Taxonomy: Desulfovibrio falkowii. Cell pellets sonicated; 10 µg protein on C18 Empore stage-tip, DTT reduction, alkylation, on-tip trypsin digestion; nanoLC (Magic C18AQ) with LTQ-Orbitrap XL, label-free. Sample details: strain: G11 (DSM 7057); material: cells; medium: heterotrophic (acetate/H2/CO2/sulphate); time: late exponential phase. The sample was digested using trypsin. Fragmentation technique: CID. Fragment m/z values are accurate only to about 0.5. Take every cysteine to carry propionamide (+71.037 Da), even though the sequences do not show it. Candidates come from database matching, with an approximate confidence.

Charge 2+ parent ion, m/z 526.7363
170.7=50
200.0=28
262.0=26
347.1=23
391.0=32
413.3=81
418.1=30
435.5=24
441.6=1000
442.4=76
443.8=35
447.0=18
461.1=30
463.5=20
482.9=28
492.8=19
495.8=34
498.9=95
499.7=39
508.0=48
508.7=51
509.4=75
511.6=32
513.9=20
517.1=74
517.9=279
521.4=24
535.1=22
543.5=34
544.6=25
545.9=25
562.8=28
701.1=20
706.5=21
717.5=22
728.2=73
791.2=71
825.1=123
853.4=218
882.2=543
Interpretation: GIGPCYEDK
Match confidence: 0.99
Competing matches: none close
Elemental formula: C45H69N11O16S
Calculated mass: 1051.4644 Da
Mass error: -6.1 ppm
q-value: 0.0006
Protein match: Adenylosuccinate synthetase (purA, A0ABQ0EC90)
Fragment ions:
  262.0 y2
  391.0 y3
  728.2 y5
  825.1 y6
  413.3 y6^2
  882.2 y7
  441.6 y7^2
  791.2 b7
  200.0 a3
  517.9 precursor-H2O^2